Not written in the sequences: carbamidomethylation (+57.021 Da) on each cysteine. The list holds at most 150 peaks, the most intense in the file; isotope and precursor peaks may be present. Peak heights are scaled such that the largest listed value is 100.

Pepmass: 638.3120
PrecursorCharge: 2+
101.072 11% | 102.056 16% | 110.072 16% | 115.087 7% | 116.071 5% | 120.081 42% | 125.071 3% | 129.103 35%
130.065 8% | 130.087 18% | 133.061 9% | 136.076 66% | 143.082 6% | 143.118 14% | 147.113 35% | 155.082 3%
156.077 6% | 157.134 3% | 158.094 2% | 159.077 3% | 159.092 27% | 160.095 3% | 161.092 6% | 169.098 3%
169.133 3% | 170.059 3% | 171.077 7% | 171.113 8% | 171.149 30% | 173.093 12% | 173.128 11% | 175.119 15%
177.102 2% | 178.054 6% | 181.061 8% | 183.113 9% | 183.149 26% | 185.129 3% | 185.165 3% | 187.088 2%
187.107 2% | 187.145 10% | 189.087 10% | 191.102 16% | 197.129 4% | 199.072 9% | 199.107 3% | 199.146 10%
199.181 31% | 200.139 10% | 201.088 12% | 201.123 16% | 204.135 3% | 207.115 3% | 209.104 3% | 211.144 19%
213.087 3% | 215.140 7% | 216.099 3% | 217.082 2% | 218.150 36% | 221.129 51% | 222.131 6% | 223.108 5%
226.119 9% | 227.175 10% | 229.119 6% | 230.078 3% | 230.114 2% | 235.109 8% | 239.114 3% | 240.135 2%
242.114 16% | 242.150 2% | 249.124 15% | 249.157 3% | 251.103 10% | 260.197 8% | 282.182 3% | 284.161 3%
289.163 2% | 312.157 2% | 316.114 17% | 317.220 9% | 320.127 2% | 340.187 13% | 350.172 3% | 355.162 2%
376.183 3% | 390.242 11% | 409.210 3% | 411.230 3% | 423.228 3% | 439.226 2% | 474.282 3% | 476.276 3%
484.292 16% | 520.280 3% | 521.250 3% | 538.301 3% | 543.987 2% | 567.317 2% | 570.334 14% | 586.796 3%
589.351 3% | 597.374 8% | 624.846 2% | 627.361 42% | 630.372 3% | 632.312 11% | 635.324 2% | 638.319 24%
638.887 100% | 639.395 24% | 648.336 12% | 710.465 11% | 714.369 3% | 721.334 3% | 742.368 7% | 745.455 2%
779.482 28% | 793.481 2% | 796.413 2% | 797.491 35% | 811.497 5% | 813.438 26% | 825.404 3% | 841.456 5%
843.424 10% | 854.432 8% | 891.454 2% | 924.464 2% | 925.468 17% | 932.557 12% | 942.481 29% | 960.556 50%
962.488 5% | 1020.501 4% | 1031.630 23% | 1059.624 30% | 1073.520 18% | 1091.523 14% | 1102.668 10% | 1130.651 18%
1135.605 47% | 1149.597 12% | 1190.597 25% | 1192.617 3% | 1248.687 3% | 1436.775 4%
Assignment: AEDFWGPALGGR (prob. 0.90)
PTMs: none
Theoretical neutral mass: 1274.6044 Da
Precursor mass error: +4.0 ppm
Share of listed intensity explained: 14%
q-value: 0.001
Protein: Exocyst complex component SEC5 (SMACR_00854, A0A8S9A3H9)
Residues: 252-263
Measured neutral mass: 1274.609 Da
Ions assigned: y1 175.119, y3 289.163, y6 570.334, y7 627.361, y8 813.438, b2 201.088, b3 316.114, y1-NH3 158.094, y8-NH3 796.413, a2 173.093, immonium E 102.056, immonium F 120.081, immonium W 159.092, immonium W iso1 160.095

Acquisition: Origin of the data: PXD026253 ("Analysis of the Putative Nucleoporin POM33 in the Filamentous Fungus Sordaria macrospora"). The biological source of the sample is Sordaria macrospora. Sample conditions: material: mycelium; medium: biomalt maize medium (BMM), liquid; time: 3 days growth; extract: anti-TagRFP-T pulldown, in-gel tryptic digest. Digested with trypsin. Acquisition was done on Q Exactive HF. Processing: isotope clusters collapsed and converted to charge 1; other peaks left as measured.